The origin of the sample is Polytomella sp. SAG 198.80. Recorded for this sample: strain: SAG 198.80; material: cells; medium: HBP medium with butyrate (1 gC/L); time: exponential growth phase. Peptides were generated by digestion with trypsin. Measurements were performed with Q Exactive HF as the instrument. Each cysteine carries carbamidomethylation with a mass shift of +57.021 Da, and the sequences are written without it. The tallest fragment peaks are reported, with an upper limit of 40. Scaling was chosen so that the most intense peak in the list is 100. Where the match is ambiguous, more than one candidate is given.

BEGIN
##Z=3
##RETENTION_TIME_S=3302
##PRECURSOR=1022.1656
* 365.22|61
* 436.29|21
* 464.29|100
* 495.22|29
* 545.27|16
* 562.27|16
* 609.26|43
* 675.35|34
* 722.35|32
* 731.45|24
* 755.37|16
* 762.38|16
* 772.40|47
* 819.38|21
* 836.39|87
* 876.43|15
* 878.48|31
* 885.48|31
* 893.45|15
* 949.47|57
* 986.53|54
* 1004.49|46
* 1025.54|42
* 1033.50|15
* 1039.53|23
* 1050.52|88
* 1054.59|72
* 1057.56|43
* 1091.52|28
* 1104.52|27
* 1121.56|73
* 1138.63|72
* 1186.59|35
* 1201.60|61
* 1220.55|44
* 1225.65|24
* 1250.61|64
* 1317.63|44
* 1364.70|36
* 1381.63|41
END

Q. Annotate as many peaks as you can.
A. 464.29 (b5), 1050.52 (y9), 836.39 (y7), 1121.56 (y10), 1138.63 (b11), 1250.61 (y11), 365.22 (b4), 949.47 (y8), 986.53 (y9-CH4SO), 772.40 (y7-CH4SO), 1057.56 (y10-CH4SO), 609.26 (y5), 1025.54 (b10), 1381.63 (y12), 1186.59 (y11-CH4SO), 675.35 (PGIM(ox)FL internal), 722.35 (y6), 885.48 (y8-CH4SO), 878.48 (b9), 495.22 (y4), 1104.52 (y10-NH3), 1225.65 (b12), 731.45 (b8), 819.38 (y7-NH3), 436.29 (a5), 545.27 (y5-CH4SO), 562.27 (PGIM(ox)F internal), 1033.50 (y9-NH3)

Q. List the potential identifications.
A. VPPAVPGIM(ox)FLSGGQSEMEATLNLNSM(ox)NK
Confidence: 99%

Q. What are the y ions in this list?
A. y4, y5, y6, y7, y8, y9, y10, y11 and y12.

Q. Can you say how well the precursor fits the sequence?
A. +1.1 ppm, based on a calculated m/z of 1022.1645.

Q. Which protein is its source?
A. Fructose-bisphosphate aldolase (PPAR00522_LOCUS4779, A0A7S0USX9, Polytomella parva), residues 120 to 148.